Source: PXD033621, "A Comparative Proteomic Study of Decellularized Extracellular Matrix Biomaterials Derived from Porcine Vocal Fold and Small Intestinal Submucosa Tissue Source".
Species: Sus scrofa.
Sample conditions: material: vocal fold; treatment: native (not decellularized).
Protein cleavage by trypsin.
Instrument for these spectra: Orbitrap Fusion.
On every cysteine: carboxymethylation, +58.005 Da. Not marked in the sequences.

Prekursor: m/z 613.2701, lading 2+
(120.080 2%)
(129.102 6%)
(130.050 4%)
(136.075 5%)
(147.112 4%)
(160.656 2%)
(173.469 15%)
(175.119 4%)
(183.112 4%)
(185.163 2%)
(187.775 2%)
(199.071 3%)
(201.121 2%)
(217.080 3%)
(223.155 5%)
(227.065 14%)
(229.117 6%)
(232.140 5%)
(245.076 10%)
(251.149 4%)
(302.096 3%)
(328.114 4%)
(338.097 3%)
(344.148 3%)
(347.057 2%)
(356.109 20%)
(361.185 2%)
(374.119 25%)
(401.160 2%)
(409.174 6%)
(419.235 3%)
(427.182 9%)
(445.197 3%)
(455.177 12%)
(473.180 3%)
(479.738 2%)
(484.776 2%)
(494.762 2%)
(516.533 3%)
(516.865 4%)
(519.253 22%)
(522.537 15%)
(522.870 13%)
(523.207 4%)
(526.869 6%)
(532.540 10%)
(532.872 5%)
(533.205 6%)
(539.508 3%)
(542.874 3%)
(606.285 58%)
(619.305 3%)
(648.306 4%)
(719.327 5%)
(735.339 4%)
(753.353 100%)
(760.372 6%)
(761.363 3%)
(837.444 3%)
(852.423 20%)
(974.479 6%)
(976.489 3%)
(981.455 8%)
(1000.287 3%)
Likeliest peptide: EDEVFSGTEGR
Confidence in the match: near certain
Elemental formula: C50H76N14O22
Theoretical neutral mass: 1224.5259 Da
Matched intensity: 60%
Cleavages seen: 8 of 10
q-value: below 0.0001
Neutral mass: 1224.526 Da
Peaks accounted for:
120.080  imm F
175.119  y1
201.121  internal EV-CO
217.080  a2
227.065  b2-H2O
229.117  internal EV
232.140  y2
245.076  b2
344.148  internal DEV
356.109  b3-H2O
361.185  y3
374.119  b3
455.177  b4-H2O
519.253  y5
606.285  y6
735.339  y7-H2O
753.353  y7
852.423  y8
981.455  y9